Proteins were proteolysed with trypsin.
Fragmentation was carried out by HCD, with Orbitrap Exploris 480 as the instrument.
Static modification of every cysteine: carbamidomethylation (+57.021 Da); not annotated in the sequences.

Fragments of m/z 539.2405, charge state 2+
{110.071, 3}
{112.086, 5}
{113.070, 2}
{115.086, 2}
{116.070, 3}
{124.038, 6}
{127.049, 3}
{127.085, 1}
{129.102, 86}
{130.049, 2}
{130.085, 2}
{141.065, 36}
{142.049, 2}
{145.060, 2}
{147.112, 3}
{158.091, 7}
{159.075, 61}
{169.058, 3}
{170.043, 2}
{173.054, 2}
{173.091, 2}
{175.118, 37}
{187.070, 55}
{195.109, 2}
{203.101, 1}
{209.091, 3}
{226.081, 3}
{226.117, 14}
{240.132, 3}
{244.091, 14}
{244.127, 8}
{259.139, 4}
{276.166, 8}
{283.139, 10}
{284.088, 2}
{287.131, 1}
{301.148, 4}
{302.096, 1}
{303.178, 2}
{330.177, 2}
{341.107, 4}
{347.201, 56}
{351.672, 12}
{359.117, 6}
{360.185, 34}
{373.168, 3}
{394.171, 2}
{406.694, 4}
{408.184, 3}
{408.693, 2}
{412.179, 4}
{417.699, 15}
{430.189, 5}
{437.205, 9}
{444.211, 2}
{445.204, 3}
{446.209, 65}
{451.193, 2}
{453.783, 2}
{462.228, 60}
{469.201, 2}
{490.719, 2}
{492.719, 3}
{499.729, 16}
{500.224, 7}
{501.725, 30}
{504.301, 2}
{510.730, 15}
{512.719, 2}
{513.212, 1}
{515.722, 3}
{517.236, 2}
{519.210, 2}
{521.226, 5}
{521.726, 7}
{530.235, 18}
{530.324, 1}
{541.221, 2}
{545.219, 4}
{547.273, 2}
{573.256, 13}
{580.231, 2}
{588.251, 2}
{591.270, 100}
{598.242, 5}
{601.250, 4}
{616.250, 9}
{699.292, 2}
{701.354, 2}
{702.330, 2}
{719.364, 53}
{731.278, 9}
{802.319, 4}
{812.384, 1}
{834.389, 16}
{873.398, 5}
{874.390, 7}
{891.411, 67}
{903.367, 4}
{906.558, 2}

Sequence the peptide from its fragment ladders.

Precursor record: m/z 539.2405 | charge 2+ | neutral mass 1076.466 Da.

y series (read from the C-terminus; start 19.018, water plus a proton):
y1 175.118: +156.100 = R
y2 276.166: +101.048 = T
y3 347.201: +71.035 = A
y4 462.228: +115.027 = D
y5 591.270: +129.042 = E
y6 719.364: +128.094 = K
y7 834.389: +115.025 = D
y8 891.411: +57.022 = G
From the last y ion to the intact peptide (MH+): 186.06 = a gap consistent with W, or A + D, or E + G

Beginning at a proton (1.007), read the b ions from the N-terminus:
b? 187.070: +186.063 = a gap consistent with W, or A + D, or E + G
b? 244.091: +57.021 = G
b? 359.117: +115.026 = D
b? 616.250: +257.133 = a gap consistent with A + W, or E + K, or R + T
b? 731.278: +115.028 = D
b? 802.319: +71.041 = A
b? 903.367: +101.048 = T
Spacing between the final b ion and MH+ minus water: 156.10 = R

Putting the steps together: [186.063 Da]GDKEDATR. This is not a full sequence.

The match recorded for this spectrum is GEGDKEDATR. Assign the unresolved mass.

186.063 Da is GE, whose residues add up to 186.064.
Calculated mass 1076.473 Da; observed 1076.466 Da.

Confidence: 0.99
Fragment annotation:
y1+	175.12
y2+	276.17
y3+	347.20
y4+	462.23
y5+	591.27
y6+	719.36
y6++	360.19
y7+	834.39
y7++	417.70
y8+	891.41
y8++	446.21
y9++	510.73
b2+	187.07
b3+	244.09
b4+	359.12
b6+	616.25
b7+	731.28
b8+	802.32
b9+	903.37
y1-NH3+	158.09
y2-NH3+	259.14
y3-NH3+	330.18
y4-NH3+	445.20
y5-H2O+	573.26
y5-H2O++	287.13
y6-H2O+	701.35
y6-NH3++	351.67
y7-H2O++	408.69
y8-H2O+	873.40
y8-NH3+	874.39
y8-H2O++	437.21
y9-H2O++	501.73
b2-H2O+	169.06
b3-H2O+	226.08
b4-H2O+	341.11
b5-H2O+	469.20
b6-H2O+	598.24
a2+	159.08
precursor-H2O++	530.24
internal GD-CO	145.06
internal GD	173.05
internal AT	173.09
internal DK	244.13
internal EGD-H2O	284.09
internal GDK	301.15
internal EGD	302.10
internal DKE	373.17
internal EGDK	430.19
imm R-NH3	112.09